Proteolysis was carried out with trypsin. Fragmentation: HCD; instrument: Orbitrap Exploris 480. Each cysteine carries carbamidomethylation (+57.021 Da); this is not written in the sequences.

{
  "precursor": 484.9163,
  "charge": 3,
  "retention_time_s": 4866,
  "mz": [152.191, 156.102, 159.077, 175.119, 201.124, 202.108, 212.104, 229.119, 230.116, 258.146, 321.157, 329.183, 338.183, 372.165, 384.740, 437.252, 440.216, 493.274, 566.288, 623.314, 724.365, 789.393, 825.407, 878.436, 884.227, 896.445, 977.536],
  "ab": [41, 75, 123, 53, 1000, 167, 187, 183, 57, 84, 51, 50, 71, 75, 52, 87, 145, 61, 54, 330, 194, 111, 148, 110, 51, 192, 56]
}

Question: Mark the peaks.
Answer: 159.077: AS internal | 175.119: y1 | 201.124: a2 | 229.119: b2 | 258.146: SAV internal | 321.157: y2-NH3 | 329.183: ASAV internal | 338.183: y2 | 437.252: y3 | 440.216: b5-H2O | 566.288: y4 | 623.314: y5 | 724.365: y6 | 825.407: y7 | 878.436: y8-H2O | 896.445: y8

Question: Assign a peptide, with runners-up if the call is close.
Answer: DIASAVATTGEVYR (confidence 99%)

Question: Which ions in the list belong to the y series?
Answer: y1, y2, y3, y4, y5, y6, y7 and y8.

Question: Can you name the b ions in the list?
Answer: b2.

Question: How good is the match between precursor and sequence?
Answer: A theoretical m/z of 484.9158 puts the error at +1.0 ppm.